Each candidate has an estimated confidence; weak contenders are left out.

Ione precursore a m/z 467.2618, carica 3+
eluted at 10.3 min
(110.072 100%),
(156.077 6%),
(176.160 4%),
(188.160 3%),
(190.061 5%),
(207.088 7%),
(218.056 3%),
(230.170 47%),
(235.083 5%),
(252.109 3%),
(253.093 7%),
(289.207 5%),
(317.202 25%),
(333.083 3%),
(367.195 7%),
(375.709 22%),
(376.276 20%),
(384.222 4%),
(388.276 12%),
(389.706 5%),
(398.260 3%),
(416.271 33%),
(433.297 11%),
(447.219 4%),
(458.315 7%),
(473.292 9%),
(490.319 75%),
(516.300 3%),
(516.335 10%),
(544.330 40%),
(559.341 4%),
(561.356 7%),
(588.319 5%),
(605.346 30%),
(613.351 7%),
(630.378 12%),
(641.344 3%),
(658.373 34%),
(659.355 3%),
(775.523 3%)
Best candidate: (tmt)-SVQNHN(deam)NK(tmt)
Probability correct: 99%
Monoisotopic mass: 1398.7621 Da
Precursor mass error: +1.0 ppm
Backbone bonds with an ion: 7 of 7
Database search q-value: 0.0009
Protein match: Clathrin heavy chain 1 (CLTC, Q00610)
Protein positions: 1454-1461
Protein's organism: Homo sapiens
Fragment ions: {"y1": 376.276, "y2": 490.319, "y3": 605.346, "b1": 317.202, "b2": 416.271, "b3": 544.330, "b4": 658.373, "y2-NH3": 473.292, "y3-NH3": 588.319, "b2-H2O": 398.260, "b4-NH3": 641.344, "b5-NH3++": 389.706, "b6-NH3++": 447.219, "a1": 289.207, "a2": 388.276, "a3": 516.335, "a4": 630.378, "internal NH": 252.109, "internal HN(deam)": 253.093, "immonium H": 110.072, "whole tag": 230.170}

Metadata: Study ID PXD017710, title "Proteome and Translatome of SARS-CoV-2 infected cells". Organism of origin: Homo sapiens. The sample: run type: fraction series; material: cells; fraction: 7. The peptides result from digestion with trypsin. The fragmentation method was HCD, and the measurements were made on Q Exactive HF.